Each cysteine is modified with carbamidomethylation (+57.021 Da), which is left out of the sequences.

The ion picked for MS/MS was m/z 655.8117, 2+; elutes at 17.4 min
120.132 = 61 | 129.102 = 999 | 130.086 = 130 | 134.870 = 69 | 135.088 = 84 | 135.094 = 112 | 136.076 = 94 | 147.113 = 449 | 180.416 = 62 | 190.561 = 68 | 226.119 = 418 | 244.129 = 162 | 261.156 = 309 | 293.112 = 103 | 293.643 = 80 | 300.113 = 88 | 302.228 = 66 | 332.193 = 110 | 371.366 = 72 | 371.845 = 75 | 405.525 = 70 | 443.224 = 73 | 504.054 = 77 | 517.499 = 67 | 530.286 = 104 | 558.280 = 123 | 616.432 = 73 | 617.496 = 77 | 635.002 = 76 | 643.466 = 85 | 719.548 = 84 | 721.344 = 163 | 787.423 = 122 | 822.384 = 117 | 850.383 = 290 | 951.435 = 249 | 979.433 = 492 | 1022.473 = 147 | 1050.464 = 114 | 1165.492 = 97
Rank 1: CRQIYEEANK (confidence 99%)
Mods: only the fixed ones; Chemical formula: C54H87N17O19S; Bond coverage: 6 of 9; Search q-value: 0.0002; Protein's organism: Mus musculus; Order not fixed by the main ion series: C1-I4
Marked peaks: y1-H2O = 129.102, y1-NH3 = 130.086, imm Y = 136.076, y1 = 147.113, y2-NH3 = 244.129, y2 = 261.156, internal YE = 293.112, b2-NH3 = 300.113, y3 = 332.193, y4-H2O = 443.224, a4 = 530.286, b4 = 558.280, b5 = 721.344, b6 = 850.383, a7 = 951.435, b7 = 979.433, a8 = 1022.473, b8 = 1050.464

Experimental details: The origin of the sample is Mus musculus. Sample conditions: fraction: SAX fraction pH 11. Protein cleavage by trypsin. Precursor fragmentation: HCD.